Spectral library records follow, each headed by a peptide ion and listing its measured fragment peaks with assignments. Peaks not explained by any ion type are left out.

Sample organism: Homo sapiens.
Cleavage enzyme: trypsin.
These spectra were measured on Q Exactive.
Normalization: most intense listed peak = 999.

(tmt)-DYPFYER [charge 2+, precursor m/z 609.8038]
112.087 120 imm R-NH3
120.081 129 imm F
136.075 999 imm Y
158.092 237 y1-NH3
175.119 948 y1
217.133 239 int PF-CO
230.170 870 intact tag
245.128 333 int PF
261.123 95 int YP
265.118 131 int YE-CO
287.134 96 y2-NH3
293.112 103 int YE
304.160 82 y2
345.196 802 b1
408.191 150 int YPF
450.197 126 y3-NH3
480.265 303 a2
508.259 813 b2
537.234 93 int PFYE
605.312 272 b3
694.318 125 y5-NH3
711.344 231 y5
724.385 347 a4
752.379 442 b4
857.384 115 y6-NH3
874.407 825 y6
Posterior probability: 99%